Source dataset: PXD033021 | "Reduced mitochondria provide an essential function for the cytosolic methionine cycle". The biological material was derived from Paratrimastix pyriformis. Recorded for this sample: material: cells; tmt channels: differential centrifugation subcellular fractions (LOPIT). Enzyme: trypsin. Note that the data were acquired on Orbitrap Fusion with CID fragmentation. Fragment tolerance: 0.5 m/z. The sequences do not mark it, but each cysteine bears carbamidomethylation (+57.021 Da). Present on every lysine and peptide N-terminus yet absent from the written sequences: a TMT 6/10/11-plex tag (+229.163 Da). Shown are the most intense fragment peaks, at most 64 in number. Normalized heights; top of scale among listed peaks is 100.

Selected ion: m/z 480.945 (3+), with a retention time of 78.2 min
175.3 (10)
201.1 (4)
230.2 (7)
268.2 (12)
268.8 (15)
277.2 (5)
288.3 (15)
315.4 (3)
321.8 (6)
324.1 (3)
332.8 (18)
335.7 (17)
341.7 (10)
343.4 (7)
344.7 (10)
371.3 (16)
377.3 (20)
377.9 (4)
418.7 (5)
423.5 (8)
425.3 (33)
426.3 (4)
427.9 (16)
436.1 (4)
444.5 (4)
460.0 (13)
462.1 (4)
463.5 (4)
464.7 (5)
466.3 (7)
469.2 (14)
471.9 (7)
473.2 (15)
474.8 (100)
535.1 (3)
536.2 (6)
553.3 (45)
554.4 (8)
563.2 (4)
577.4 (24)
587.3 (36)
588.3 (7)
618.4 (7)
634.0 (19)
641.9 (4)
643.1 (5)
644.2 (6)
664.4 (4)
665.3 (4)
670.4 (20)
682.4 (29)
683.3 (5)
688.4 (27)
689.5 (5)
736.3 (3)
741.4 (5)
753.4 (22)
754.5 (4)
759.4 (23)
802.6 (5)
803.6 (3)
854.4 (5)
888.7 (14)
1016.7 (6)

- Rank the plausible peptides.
  IMLTAEQHLR
Est. probability: 0.99

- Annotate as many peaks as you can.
  474.8 -> parent-H2O^3, 553.3 -> y4, 587.3 -> b3, 425.3 -> y3, 682.4 -> y5, 688.4 -> b4, 577.4 -> b8^2, 759.4 -> b5, 753.4 -> y6, 670.4 -> b4-H2O, 377.3 -> y6^2, 634.0 -> b9^2, 332.8 -> y5-H2O^2, 371.3 -> b5-H2O^2, 427.9 -> y7^2, 288.3 -> y2, 888.7 -> b6, 175.3 -> y1, 344.7 -> b4^2, 341.7 -> y5^2, 554.4 -> y4 iso1, 343.4 -> b1, 588.3 -> b3 iso1, 536.2 -> y4-NH3, 1016.7 -> b7, 741.4 -> b5-H2O, 689.5 -> b4 iso1, 683.3 -> y5 iso1, 854.4 -> y7, 277.2 -> y4^2, 754.5 -> y6 iso1, 426.3 -> y3 iso1, 315.4 -> a1

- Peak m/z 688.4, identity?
  The peak at m/z 688.4 is b4: the first 4 residues (IMLT), charge 1+.

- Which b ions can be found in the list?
  b1, b3, b4, b5, b6, b7, b8 and b9.

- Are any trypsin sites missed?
  Zero missed sites.

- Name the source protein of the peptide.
  Uncharacterized protein (PAPYR_3497, A0ABQ8UMQ0), residues 144 to 153.